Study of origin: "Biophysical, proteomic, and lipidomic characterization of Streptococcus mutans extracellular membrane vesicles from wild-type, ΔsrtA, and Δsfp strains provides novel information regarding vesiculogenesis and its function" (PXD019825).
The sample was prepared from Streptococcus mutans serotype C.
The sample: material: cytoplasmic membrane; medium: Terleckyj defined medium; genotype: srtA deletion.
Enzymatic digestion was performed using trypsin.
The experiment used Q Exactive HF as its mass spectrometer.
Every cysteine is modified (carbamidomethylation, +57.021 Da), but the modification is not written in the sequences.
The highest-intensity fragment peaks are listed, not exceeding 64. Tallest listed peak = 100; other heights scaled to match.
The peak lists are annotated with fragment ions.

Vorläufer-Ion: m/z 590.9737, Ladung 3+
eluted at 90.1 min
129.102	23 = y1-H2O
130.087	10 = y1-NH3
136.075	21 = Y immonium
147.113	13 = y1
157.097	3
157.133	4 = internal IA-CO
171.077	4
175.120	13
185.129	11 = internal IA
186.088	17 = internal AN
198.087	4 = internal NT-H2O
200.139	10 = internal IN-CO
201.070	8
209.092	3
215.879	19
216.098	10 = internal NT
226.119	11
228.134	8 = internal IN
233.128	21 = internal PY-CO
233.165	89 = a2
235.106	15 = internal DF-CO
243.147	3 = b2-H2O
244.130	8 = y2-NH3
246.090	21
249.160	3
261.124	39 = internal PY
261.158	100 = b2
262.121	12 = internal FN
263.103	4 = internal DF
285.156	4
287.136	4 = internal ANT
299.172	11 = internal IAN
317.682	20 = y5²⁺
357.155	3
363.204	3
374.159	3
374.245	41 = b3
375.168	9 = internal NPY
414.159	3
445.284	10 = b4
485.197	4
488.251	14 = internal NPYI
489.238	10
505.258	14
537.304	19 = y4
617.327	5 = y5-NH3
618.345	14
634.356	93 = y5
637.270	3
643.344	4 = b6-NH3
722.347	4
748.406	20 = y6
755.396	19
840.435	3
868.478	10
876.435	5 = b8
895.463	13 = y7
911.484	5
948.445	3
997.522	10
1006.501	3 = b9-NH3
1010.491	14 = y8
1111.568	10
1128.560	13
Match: FLIANTTDFNPYINK
Reliability: confident
Elemental formula: C83H123N19O24
Calculated monoisotopic mass: 1769.8988 Da
Precursor mass error: +0.2 ppm
Backbone bonds with an ion: 9 of 14
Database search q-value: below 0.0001
Protein: Isoleucine--tRNA ligase (ileS, Q8DVD3)
Taxon: Streptococcus mutans
Precursor neutral mass: 1769.899 Da
Looks chimeric with: MNIGQVMELHLGMAAR (3+, m/z 590.97): 175.120: y1, 246.090: b2, 505.258: y5, 618.345: y6, 755.396: y7, 868.478: y8, 997.522: y9, 1128.560: y10